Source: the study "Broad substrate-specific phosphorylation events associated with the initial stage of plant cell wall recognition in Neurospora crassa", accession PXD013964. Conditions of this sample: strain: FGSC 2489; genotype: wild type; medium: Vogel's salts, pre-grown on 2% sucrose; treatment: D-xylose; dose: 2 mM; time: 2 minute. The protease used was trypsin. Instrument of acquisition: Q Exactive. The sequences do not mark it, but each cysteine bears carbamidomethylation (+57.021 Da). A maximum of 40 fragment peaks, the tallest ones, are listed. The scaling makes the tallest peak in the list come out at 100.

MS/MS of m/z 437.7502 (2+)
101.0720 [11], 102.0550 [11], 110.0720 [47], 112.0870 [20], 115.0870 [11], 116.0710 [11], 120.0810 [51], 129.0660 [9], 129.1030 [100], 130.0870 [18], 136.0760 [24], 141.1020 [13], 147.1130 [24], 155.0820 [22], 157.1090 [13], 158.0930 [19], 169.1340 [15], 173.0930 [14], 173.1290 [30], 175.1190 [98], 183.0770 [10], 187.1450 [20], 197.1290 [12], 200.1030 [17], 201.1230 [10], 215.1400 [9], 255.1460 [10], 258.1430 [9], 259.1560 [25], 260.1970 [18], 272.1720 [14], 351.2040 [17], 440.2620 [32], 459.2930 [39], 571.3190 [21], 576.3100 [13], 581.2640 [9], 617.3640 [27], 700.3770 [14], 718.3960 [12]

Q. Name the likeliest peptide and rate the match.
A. RFPLADR
Confidence: 99%

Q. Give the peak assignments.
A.
  112.0870 R-NH3 immonium
  120.0810 F immonium
  157.1090 y1-H2O
  158.0930 y1-NH3
  175.1190 y1
  571.3190 y5
  700.3770 b6
  718.3960 y6

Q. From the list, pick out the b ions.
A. b6.